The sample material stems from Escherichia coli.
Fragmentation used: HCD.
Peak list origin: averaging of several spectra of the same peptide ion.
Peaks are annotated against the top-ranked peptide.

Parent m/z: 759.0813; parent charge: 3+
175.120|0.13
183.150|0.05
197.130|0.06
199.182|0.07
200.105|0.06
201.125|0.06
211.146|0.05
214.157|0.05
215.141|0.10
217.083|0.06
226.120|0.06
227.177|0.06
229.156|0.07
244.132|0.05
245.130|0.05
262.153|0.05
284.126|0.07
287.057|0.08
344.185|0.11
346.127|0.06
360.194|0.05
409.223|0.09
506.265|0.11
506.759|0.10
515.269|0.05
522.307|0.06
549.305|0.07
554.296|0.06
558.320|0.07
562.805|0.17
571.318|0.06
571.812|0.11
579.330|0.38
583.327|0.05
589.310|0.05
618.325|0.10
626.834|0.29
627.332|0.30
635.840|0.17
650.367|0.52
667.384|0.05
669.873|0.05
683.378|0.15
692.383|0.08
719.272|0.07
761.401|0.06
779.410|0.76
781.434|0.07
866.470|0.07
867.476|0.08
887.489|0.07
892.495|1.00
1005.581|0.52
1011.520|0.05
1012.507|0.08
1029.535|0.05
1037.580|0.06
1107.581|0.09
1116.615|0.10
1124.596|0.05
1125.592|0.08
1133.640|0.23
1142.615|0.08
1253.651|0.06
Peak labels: y1 +R 175.120, y2 +S 262.153, y3 +F 409.223, y4 +L 522.307, y5 +G 579.330, y6 +A 650.367, y7 +E 779.410, y8 +L 892.495, y9 +I 1005.581, y10 +Q 1133.640, b2 +QA 200.105, b9 1029.535, b9^2 515.269, b10 +L 1142.615, b10^2 571.812, b11^2 +Q 635.840, b12^2 +I 692.383, y7-18 761.401, y10-17 1116.615, y10-18^2 558.320, b5-17 554.296, b6-17 667.384, b9-18 1011.520, b9-17 1012.507, b9-18^2 506.265, b9-17^2 506.759, b10-18 1124.596, b10-17 1125.592, b10-18^2 562.805, b11-17 1253.651, b11-18^2 626.834, b11-17^2 627.332, b12-18^2 683.378, IL-28 internal 199.182, LS internal 201.125, SE internal 217.083, IL internal 227.177, KD internal 244.132, SEE internal 346.127
Peptide call: QAKKDLSEELQILEAGLFSR [99%]
Modifications: none | Elemental formula: C100H167N27O33 | Backbone bonds with an ion: 12 of 19 | Source protein: DNA-directed RNA polymerase subunit beta (rpoB, P0A8V2) | Protein positions: 955-974 | Taxon: Escherichia coli